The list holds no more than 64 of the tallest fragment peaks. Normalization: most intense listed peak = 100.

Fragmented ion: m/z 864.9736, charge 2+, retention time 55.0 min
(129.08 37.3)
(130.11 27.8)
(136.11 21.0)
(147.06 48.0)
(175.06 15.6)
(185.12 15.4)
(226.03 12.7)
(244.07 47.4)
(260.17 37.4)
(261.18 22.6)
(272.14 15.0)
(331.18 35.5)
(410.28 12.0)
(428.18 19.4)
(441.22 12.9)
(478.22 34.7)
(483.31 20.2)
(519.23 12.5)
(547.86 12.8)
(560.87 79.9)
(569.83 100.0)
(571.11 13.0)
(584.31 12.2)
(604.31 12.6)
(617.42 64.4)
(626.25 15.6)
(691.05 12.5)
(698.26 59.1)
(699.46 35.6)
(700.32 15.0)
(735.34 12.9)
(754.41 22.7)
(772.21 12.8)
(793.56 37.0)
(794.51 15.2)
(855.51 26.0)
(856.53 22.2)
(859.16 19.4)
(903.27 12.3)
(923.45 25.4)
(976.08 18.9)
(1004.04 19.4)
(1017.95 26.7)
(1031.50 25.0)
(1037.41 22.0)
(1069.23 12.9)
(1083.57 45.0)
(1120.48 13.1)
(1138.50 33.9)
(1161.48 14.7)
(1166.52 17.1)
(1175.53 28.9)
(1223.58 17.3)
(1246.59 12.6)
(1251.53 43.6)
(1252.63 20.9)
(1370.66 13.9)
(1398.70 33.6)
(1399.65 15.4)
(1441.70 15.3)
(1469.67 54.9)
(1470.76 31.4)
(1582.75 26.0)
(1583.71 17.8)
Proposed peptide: unidentified
Observed mass: 1727.933 Da

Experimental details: For digestion, trypsin was used. The spectra come from Orbitrap Fusion, and fragmentation was by HCD. Fragments were measured at unit resolution, so match them within 0.5 m/z.